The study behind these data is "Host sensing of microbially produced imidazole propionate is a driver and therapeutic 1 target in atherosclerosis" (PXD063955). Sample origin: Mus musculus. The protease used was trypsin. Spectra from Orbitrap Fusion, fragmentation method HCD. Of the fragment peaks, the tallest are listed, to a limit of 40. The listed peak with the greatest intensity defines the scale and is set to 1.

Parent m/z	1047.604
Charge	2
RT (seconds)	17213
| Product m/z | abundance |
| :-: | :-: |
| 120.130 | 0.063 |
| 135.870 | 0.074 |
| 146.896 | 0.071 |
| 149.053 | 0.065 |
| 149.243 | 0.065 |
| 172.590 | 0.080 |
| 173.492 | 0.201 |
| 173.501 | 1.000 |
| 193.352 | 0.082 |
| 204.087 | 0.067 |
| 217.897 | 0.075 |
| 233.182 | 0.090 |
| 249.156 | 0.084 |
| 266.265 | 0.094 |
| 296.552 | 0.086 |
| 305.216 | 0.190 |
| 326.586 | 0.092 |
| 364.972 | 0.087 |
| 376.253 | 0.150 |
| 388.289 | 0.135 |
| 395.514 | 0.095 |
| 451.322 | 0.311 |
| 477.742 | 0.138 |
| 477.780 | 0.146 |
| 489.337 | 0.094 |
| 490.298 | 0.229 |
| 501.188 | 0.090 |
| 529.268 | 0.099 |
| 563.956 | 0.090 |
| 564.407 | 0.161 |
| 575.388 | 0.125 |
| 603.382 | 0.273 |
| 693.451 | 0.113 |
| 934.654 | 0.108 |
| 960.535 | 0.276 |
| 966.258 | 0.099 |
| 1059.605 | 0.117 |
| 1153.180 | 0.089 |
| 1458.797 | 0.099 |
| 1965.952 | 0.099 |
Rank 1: [TMTpro]-ANILEDVNLDELK[TMTpro]
ID confidence: 0.99
Alternatives: none
Modifications: a TMTpro tag on the N-terminus and a TMTpro tag on K13 | Bonds covered: 8 of 12 | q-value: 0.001 | Organism: Mus musculus | Measured neutral mass: 2093.193 Da | Residues whose order the peaks leave open: L4-D6, N8-D10
Peak labels:
cleaved tag: 305.216
b1: 376.253
y1: 451.322
b2: 490.298
y2: 564.407
a3: 575.388
b3: 603.382
y3: 693.451
b6: 960.535
b7: 1059.605